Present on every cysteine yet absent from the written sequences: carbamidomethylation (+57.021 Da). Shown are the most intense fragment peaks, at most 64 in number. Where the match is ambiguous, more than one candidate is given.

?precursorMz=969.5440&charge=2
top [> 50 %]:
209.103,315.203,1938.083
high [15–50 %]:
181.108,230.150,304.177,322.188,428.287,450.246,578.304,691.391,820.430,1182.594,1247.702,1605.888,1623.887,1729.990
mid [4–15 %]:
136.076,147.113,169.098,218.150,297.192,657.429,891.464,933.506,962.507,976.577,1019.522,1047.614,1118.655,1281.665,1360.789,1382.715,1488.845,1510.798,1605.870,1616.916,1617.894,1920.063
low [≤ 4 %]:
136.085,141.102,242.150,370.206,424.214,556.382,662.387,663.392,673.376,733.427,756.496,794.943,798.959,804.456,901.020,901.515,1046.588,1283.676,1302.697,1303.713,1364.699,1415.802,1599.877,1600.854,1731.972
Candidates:
#1 HAIQQLEAAGYVTKLPAK (confidence 0.99)
Modifications: none; Monoisotopic mass: 1937.0734 Da; Precursor mass error: +0.0 ppm; Intensity explained: 90%; Cleavages seen: 17 of 17; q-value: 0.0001; Protein: Small ribosomal subunit protein eS19 (rps19e, A0A060HNG4); Location: 100-117; Taxon: Nitrososphaera viennensis; Precursor neutral mass: 1937.073 Da; Residues the ladder does not order: none
Annotated peaks:
136.076,Imm-Y
141.102,int. PA-CO
147.113,y1
169.098,int. PA
181.108,a2
209.103,b2
218.150,y2
230.150,int. TK
242.150,int. IQ
297.192,y3-H2O
304.177,b3-H2O
315.203,y3
322.188,b3
370.206,int. IQQ
428.287,y4
450.246,b4
556.382,y5
578.304,b5
657.429,y6
663.392,a6
673.376,b6-H2O
691.391,b6
756.496,y7
820.430,b7
891.464,b8
901.020,y17++
901.515,y17++ M+1
962.507,b9
976.577,y9
1019.522,b10
1047.614,y10
1118.655,y11
1182.594,b11
1247.702,y12
1281.665,b12
1360.789,y13
1364.699,b13-H2O
1382.715,b13
1488.845,y14
1510.798,b14
1599.877,y15-NH3
1605.870,b15-H2O
1616.916,y15
1623.887,b15
1729.990,y16
1938.083,precursor

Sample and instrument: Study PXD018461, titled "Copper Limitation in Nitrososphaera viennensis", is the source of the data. Sample species: Nitrososphaera viennensis EN76. Recorded for this sample: strain: EN76; material: cells; treatment: copper limitation (TETA chelator); time: 13 days; extract: TRIzol protein extract. Proteins were cut into peptides with trypsin. Mass spectrometer used: Q Exactive Plus. Fragment peaks have been charge-reduced to 1+ wherever their charge could be determined.